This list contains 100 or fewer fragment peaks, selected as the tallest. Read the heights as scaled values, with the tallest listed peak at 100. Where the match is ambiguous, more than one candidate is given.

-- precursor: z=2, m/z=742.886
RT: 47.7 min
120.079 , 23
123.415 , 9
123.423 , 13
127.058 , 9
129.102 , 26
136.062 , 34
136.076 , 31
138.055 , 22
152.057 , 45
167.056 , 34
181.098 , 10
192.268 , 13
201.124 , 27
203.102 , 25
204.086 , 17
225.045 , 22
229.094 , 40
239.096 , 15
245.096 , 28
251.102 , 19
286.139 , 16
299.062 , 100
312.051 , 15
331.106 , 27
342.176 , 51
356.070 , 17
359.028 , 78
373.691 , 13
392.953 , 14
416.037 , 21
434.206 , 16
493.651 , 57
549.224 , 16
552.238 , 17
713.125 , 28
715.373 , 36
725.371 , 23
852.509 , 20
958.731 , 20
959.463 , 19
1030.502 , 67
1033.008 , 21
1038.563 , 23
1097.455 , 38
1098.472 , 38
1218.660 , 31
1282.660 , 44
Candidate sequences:
- NNLLAGLRGEPM[Oxidation]PS - confident, 99%
Mods: oxidation on M12
Elemental formula: C62H105N19O21S
Monoisotopic mass: 1483.7453 Da
Explained intensity: 25%
Cleavages seen: 7 of 13
From protein: Glyoxylate reductase/hydroxypyruvate reductase (GRHPR, Q9UBQ7)
Protein positions: 311-324
Stretches of unproven order: G6-R8, G9-E10, P11-M12, P13-S14
Peak identities: y2 +PS = 203.102 | y9 = 959.463 | y10 +A = 1030.502 | b2 +NN = 229.094 | b3 +L = 342.176 | b8 = 852.509 | b10 +GE = 1038.563 | b12 +PM[Oxidation] = 1282.660 | y3-CH4SO = 286.139 | b12-CH4SO = 1218.660

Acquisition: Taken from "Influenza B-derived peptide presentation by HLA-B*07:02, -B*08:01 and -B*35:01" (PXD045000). Sampled organism(s): Homo sapiens. No digest: the peptides were measured without adding a protease. Measured on Q Exactive.